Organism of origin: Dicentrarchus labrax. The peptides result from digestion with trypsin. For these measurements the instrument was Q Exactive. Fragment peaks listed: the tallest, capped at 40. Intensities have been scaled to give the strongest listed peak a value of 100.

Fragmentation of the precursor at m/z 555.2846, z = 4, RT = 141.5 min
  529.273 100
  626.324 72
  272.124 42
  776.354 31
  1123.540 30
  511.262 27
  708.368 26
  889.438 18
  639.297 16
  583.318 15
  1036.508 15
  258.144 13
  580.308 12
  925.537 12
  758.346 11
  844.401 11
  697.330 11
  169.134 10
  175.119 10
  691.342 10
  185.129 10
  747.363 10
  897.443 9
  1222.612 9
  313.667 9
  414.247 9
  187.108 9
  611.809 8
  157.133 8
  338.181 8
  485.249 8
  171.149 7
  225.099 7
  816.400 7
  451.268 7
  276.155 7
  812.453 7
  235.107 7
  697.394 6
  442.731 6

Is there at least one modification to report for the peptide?
Negative.

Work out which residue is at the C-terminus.
The residue is lysine (K).

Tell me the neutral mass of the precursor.
Mass (neutral) 2217.109 Da, computed as (m/z − 1.00728) × 4.

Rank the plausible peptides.
GRVTDPVGDVVSFIHSFEEK
Match probability: 99%

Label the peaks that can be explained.
187.108: internal VS; 235.107: internal SF; 258.144: y2-18; 272.124: internal VGD; 276.155: y2; 313.667: b6^2+; 414.247: b4; 485.249: internal SFIH; 511.262: b5-18; 529.273: b5; 611.809: y10^2+; 626.324: b6; 639.297: y5; 691.342: b19^3+; 708.368: b7-17; 747.363: y13^2+; 758.346: y6-18; 776.354: y6; 889.438: y7; 897.443: b9; 1036.508: y8; 1123.540: y9; 1222.612: y10
Probably mixed in: SHPLFDFIQELYR (3+), giving 175.119: y1; 225.099: b2; 338.181: y2; 451.268: y3; 580.308: y4; 697.330: b6; 844.401: b7